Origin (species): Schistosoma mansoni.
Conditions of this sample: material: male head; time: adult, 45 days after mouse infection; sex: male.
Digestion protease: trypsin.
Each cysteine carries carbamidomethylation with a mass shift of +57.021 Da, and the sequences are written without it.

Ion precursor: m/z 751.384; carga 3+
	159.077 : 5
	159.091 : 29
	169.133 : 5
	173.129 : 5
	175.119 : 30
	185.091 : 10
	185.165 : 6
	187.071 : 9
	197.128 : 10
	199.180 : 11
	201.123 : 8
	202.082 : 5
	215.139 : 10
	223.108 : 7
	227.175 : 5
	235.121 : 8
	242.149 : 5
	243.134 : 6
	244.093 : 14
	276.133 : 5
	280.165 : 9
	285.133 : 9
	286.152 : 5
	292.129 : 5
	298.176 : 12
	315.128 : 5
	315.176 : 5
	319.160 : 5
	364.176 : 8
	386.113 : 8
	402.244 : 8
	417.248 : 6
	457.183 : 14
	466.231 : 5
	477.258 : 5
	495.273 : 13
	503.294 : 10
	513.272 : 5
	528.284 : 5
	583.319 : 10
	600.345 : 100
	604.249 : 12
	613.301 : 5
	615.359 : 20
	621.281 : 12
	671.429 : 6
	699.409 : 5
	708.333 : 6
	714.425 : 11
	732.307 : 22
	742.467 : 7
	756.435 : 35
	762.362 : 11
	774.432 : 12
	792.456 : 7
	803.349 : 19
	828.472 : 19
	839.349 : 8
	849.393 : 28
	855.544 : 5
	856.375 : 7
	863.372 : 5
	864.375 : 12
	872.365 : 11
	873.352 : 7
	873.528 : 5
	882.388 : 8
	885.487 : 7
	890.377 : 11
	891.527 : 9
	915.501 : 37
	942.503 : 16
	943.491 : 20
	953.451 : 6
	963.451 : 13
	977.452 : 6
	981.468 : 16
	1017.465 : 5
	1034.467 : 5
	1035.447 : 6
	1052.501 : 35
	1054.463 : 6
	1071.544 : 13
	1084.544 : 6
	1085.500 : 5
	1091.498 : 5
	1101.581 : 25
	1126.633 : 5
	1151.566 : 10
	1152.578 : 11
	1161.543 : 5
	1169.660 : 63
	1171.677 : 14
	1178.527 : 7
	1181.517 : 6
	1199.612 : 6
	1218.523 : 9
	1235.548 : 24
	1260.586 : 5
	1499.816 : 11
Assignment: VIGEHGDSSVAVWSNVNVAGVR
Certainty: 0.99
Calculated mass: 2251.1345 Da
Specificity: one end was not made by the enzyme
Assignments: {"159.091": "Imm-W", "175.119": "y1", "185.165": "a2", "402.244": "y4", "615.359": "y6", "708.333": "b7", "714.425": "y7", "828.472": "y8", "864.375": "b9-H2O", "882.388": "b9", "915.501": "y9", "963.451": "b10-H2O", "981.468": "b10", "1052.501": "b11", "1084.544": "y10-NH3", "1101.581": "y10", "1151.566": "b12", "1152.578": "b12 M+1"}